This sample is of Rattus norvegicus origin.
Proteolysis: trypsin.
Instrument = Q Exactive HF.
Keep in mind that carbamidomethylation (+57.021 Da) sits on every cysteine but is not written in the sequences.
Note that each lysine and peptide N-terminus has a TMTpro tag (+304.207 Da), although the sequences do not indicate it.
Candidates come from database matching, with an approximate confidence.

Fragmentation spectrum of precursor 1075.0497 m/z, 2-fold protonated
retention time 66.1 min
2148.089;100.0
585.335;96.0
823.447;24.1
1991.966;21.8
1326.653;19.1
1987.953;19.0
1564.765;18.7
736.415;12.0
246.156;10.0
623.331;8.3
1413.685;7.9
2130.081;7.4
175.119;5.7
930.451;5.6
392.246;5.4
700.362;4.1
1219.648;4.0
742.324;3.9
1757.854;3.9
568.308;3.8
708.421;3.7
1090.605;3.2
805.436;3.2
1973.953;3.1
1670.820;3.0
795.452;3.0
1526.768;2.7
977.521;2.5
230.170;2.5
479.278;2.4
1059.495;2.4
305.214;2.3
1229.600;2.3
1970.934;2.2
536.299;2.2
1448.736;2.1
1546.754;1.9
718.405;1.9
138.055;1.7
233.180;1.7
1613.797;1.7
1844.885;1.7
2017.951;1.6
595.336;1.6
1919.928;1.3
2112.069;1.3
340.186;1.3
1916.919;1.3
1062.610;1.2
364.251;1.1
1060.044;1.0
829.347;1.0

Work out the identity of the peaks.
- 585.335: y5
- 823.447: b6
- 1326.653: y12
- 1564.765: b13
- 736.415: b5
- 246.156: y2
- 623.331: b4
- 1413.685: y13
- 175.119: y1
- 930.451: y8
- 392.246: b1
- 700.362: y6
- 1219.648: b10
- 1757.854: y17
- 568.308: y5-NH3
- 708.421: a5
- 1090.605: b9
- 805.436: b6-H2O
- 1670.820: y16
- 795.452: a6
- 1526.768: y14
- 977.521: b8
- 479.278: b2
- 1059.495: y9
- 305.214: cleaved tag
- 1229.600: y11
- 536.299: b3
- 1546.754: b13-H2O
- 718.405: b5-H2O
- 1613.797: y15
- 595.336: a4
- 340.186: int. PLE
- 1062.610: a9
- 364.251: a1

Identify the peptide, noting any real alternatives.
SSGSLSPGLETEDPLEAR - confident, 99%

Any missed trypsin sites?
There are none.

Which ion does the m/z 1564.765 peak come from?
That's b13 at m/z 1564.765, in other words the first 13 residues (SSGSLSPGLETED), charge 1+.

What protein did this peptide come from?
Tankyrase 1 binding protein 1 (Tnks1bp1, D3ZF26), residues 1355 to 1372.